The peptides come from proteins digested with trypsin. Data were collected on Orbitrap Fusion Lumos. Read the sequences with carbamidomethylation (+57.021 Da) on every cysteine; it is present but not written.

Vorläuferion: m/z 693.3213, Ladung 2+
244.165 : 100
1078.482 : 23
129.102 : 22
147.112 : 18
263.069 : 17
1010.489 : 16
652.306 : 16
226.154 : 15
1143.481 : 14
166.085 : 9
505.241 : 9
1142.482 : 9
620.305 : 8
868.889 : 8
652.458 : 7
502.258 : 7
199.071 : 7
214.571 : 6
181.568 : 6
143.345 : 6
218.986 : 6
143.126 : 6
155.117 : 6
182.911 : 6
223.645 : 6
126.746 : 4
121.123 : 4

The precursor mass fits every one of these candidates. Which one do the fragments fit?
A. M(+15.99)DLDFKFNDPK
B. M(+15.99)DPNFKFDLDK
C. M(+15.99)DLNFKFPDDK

A. Number of matched b and y ions: 6 for A, 2 for B and 4 for C.

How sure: 99%
Labelled peaks: [(129.102, "y1-H2O"), (147.112, "y1"), (199.071, "b2-CH4SO"), (226.154, "y2-H2O"), (244.165, "y2"), (263.069, "b2"), (505.241, "internal KFND"), (620.305, "y5"), (1010.489, "y8"), (1078.482, "b9-CH4SO"), (1142.482, "b9")]